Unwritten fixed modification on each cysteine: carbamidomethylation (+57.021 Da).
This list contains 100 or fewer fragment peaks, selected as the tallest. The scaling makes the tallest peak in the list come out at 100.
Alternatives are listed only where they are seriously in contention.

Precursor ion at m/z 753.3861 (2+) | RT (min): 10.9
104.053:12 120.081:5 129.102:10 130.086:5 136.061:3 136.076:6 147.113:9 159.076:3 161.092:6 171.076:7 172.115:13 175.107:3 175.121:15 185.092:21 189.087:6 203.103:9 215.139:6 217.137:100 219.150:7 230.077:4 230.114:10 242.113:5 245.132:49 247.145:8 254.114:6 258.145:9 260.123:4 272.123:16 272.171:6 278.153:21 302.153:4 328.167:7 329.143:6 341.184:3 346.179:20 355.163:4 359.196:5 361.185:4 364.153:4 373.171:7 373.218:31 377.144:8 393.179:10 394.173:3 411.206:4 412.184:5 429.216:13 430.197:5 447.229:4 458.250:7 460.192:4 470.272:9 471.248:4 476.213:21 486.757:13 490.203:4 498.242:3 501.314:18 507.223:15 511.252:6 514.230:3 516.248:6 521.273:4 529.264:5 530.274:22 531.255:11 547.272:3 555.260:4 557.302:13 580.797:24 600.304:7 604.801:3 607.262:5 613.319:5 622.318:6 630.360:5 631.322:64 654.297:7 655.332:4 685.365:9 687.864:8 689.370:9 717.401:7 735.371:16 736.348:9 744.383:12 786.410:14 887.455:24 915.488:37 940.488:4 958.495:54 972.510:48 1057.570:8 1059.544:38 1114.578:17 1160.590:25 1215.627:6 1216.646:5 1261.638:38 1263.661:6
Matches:
1. MITTSGPTSEKPTR 0.99
Mass error: +1.4 ppm
Bond coverage: 10 of 13
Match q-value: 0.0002
From protein: Mitogen-activated protein kinase kinase kinase 7 (MAP3K7, O43318)
Taxon: Homo sapiens
Observed mass: 1504.758 Da
Residues the ladder does not order: P7-S9, P12-T13
Peak identities: {"y1": 175.121, "y3": 373.218, "y4": 501.314, "y5": 630.360, "y8": 915.488, "y8^2+": 458.250, "y9": 972.510, "y9^2+": 486.757, "y10": 1059.544, "y10^2+": 530.274, "y11": 1160.590, "y11^2+": 580.797, "y12": 1261.638, "y12^2+": 631.322, "y13^2+": 687.864, "b2": 245.132, "b3": 346.179, "b4": 447.229, "y10-H2O^2+": 521.273, "y12-H2O^2+": 622.318, "b3-H2O": 328.167, "b4-H2O": 429.216, "b5-H2O": 516.248, "a2": 217.137, "prec-H2O^2+": 744.383, "internal-TS-CO": 161.092, "internal-TS-H2O": 171.076, "internal-TT-CO": 175.107, "internal-TT-H2O": 185.092, "internal-TS": 189.087, "internal-TT": 203.103, "internal-IT": 215.139, "internal-SGP": 242.113, "internal-EK": 258.145, "immonium M": 104.053}

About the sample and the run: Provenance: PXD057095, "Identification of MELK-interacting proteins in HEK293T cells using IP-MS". In terms of species, the sample is from Homo sapiens. The sample: strain: HEK293T; material: cell lysate; extract: anti-FLAG immunoprecipitate, 3×FLAG peptide eluate; time: 48 h after transfection. Digestion was done with trypsin. Acquired on Q Exactive HF with HCD.